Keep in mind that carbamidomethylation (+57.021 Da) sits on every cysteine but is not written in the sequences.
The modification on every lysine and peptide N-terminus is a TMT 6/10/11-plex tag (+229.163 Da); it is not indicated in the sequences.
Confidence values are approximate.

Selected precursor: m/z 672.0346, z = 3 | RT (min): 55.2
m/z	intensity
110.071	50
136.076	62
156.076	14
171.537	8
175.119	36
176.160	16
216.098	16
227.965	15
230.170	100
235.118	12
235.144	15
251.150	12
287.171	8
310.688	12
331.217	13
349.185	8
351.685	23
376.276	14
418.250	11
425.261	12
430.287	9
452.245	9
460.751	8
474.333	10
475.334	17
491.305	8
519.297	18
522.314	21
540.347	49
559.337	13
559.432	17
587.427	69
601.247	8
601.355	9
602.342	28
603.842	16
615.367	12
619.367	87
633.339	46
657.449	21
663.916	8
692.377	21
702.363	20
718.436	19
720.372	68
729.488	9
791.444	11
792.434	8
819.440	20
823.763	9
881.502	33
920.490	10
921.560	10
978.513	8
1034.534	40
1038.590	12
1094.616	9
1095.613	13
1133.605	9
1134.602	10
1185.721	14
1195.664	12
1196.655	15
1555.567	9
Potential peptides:
1. TSTNSVTGGVYVPPHLR (near certain, 99%)
Formula: C86[13C]4H145N24[15N]O27
Monoisotopic mass: 2013.0846 Da
Precursor mass error: -1.3 ppm
Intensity explained: 61%
Cleavages seen: 14 of 16
Precursor neutral mass: 2013.082 Da
Order not fixed by the main ion series: H15-L16
Matched peaks:
230.170,cleaved tag
619.367,y5+
720.372,b5+
136.076,imm Y
110.071,imm H
633.339,b4+
1034.534,b9+
175.119,y1+
881.502,y7+
602.342,y5-NH3+
522.314,y4+
692.377,a5+
819.440,b6+
702.363,b5-H2O+
718.436,y6+
519.297,b3+
216.098,int TN
331.217,b1+
1195.664,y11+
425.261,y3+
235.118,int PH
251.150,int HL
791.444,a6+
418.250,b2+
920.490,b7+
1134.602,b10+ isotope
1133.605,b10+
1094.616,y10+
491.305,a3+

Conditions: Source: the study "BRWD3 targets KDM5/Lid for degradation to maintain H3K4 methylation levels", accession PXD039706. Source organism: Drosophila melanogaster. Conditions of this sample: material: embryos; time: 18-24 h after egg laying; extract: anti-HA immunoprecipitation; mixed conditions: BRWD3-HA IP and Oregon-R control IP, 3 replicates each. The sample was digested using trypsin. MS instrument: Orbitrap Fusion | fragmentation: HCD.